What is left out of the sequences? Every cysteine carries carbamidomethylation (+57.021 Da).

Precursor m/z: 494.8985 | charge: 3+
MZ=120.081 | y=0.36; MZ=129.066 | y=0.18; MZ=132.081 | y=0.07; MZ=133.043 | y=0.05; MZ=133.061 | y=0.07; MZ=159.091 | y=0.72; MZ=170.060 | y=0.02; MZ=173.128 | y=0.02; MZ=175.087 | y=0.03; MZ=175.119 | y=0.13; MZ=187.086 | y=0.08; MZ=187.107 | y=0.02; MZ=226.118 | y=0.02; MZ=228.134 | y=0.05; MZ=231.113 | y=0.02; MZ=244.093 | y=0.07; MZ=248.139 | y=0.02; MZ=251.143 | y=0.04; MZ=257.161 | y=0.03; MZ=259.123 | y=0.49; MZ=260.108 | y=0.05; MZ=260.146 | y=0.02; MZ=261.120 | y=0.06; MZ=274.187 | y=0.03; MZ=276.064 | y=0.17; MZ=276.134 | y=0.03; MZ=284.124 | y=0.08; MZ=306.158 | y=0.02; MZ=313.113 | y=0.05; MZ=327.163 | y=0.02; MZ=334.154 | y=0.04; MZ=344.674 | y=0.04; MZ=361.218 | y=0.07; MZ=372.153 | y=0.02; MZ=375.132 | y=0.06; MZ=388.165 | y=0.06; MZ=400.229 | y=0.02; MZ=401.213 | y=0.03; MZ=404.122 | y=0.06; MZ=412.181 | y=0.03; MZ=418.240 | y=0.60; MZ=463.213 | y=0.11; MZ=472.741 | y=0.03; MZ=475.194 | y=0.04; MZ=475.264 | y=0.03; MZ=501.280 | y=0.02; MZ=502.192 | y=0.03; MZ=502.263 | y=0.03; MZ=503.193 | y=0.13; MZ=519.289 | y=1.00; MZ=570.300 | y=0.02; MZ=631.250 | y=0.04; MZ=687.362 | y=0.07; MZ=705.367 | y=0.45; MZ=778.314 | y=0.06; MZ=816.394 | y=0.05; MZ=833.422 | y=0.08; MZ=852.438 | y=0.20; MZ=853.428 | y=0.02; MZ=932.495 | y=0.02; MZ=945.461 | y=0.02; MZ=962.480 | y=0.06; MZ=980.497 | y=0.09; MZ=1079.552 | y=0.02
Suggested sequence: GADCVQFWTGSVR
Estimated confidence: confident, 99%
Elemental formula: C64H95N19O20S
Calculated mass: 1481.6721 Da
Intensity explained: 77%
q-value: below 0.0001
Protein match: Uncharacterized protein (SMACR_05066, A0A8S8ZZA4)
Protein positions: 50-62
Organism: Sordaria macrospora
Neutral mass: 1481.674 Da
Residues the ladder does not order: G1-A2
Explained peaks: imm F = 120.081, b2 = 129.066, imm C(cam) = 133.043, imm W = 159.091, y1 = 175.119, SV internal = 187.107, VQ internal = 228.134, b3 = 244.093, QF-CO internal = 248.139, y5-H2O++ = 251.143, y2-NH3 = 257.161, CV internal = 260.108, y5++ = 260.146, y2 = 274.187, DC internal = 276.064, QF internal = 276.134, FW-CO internal = 306.158, FW internal = 334.154, y6-NH3++ = 344.674, y3 = 361.218, DCV internal = 375.132, CVQ internal = 388.165, y4-H2O = 400.229, y4-NH3 = 401.213, b4 = 404.122, y4 = 418.240, a5 = 475.194, y5-H2O = 501.280, y5-NH3 = 502.263, b5 = 503.193, y5 = 519.289, b6 = 631.250, y6-H2O = 687.362, y6 = 705.367, b7 = 778.314, y7 = 852.438, y8-H2O = 962.480, y8 = 980.497, y9 = 1079.552

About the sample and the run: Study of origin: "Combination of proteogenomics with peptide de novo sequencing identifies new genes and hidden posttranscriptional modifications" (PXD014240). Sample organism: Sordaria macrospora. Sample conditions: strain: R19027 (wild type); genotype: wild type; genome: PRJNA391581; material: mycelium; time: 7 days; medium: BMM liquid medium; method: trypsin digestion, pH 8. Protease: trypsin.